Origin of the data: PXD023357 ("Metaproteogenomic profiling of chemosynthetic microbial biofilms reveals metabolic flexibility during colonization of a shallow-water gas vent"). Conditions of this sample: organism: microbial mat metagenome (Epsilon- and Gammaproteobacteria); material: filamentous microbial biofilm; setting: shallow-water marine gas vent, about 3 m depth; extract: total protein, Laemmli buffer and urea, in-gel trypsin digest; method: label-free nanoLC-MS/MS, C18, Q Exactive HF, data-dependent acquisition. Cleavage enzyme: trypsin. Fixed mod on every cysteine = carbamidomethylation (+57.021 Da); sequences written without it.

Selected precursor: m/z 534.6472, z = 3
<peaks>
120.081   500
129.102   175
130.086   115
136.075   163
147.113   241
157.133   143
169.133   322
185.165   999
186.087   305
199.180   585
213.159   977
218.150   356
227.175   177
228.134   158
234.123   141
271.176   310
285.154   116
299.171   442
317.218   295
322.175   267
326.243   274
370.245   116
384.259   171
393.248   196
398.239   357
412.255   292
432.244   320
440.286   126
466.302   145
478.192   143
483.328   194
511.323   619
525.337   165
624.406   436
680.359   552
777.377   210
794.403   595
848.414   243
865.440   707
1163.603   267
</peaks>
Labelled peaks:
m/z 147.113: y1 +K
m/z 218.150: y2 +A
m/z 317.218: y3 +V
m/z 432.244: y4 +D
m/z 680.359: y6 +FT
m/z 794.403: y7 +N
m/z 865.440: y8 +A
m/z 1163.603: y12
m/z 213.159: b2 +VL
m/z 326.243: b3 +I
m/z 624.406: b7
m/z 129.102: y1-H2O
m/z 130.086: y1-NH3
m/z 777.377: y7-NH3
m/z 848.414: y8-NH3
m/z 185.165: a2
m/z 186.087: int AN
m/z 199.180: int LI-CO
m/z 227.175: int LI
m/z 228.134: int IGG
m/z 299.171: int IAN
m/z 478.192: int NFTD
m/z 120.081: imm F
Proposed peptides:
1) VLIIGGAIANFTDVAK	near certain
Modified residues: none
Formula: C74H124N18O21
Error: +0.6 ppm
Intensity explained: 70%
Bonds covered: 11 of 15
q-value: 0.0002
Order taken from the database: V1-L2, G5-A7, F11-T12